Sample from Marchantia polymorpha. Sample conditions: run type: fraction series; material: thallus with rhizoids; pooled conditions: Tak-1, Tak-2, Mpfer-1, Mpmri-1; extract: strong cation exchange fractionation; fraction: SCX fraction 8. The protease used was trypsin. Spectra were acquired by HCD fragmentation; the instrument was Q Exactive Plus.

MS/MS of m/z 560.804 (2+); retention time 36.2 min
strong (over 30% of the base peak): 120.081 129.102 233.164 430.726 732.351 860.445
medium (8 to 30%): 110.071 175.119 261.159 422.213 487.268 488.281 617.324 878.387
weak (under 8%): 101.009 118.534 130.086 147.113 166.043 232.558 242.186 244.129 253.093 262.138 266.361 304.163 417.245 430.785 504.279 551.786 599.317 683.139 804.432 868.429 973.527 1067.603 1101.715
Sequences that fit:
1. FIKDEALER (99%)
Chemical formula: C50H81N13O16; Share of listed intensity explained: 77%; Observed mass: 1119.593 Da; Residues whose order the peaks leave open: none
Peaks accounted for: 120.08 -> immonium F, 175.12 -> y1, 233.16 -> a2, 242.19 -> int(IK), 244.13 -> b4-NH3^2, 261.16 -> b2, 304.16 -> y2, 417.25 -> y3, 422.21 -> y7-NH3^2, 430.73 -> y7^2, 487.27 -> y8^2, 488.28 -> y4, 504.28 -> b4, 599.32 -> y5-H2O, 617.32 -> y5, 732.35 -> y6, 860.45 -> y7, 973.53 -> y8